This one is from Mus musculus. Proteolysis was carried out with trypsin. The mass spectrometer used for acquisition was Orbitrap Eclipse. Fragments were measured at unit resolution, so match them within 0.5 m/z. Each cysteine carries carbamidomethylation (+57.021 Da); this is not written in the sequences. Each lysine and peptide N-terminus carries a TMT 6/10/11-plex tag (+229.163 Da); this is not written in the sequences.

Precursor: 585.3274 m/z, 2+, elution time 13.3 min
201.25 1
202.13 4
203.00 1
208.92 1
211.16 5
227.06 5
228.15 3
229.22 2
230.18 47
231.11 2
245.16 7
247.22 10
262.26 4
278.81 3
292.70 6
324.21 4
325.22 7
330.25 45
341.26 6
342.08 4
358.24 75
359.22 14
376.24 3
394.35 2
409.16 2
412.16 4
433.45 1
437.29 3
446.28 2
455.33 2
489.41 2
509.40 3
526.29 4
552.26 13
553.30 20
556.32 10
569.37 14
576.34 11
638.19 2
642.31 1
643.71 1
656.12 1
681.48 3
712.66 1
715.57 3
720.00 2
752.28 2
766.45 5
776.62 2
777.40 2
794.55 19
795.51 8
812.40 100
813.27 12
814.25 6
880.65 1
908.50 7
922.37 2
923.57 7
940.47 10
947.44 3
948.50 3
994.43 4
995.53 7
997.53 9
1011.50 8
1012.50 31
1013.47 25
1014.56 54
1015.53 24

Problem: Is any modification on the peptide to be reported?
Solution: No reportable modification.

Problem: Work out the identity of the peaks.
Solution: y2 at 262.26 | a1 at 330.25 | b1 at 358.24 | b1 M+1 at 359.22 | y3 at 376.24 | b2-H2O at 437.29 | y4 at 489.41 | a3 at 556.32 | y5-NH3 at 569.37 | precursor-H2O++ at 576.34 | b4 at 681.48 | a5 at 766.45 | b5 at 794.55 | b5 M+1 at 795.51 | y7 at 812.40 | y7 M+1 at 813.27 | b6 at 908.50 | b7 at 995.53

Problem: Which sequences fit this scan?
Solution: QPEPLNSR, 0.99

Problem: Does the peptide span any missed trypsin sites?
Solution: There are none.

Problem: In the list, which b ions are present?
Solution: b1, b4, b5, b6 and b7.

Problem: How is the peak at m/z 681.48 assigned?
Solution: At m/z 681.48: b4, corresponding to the first 4 residues (QPEP), charge 1+.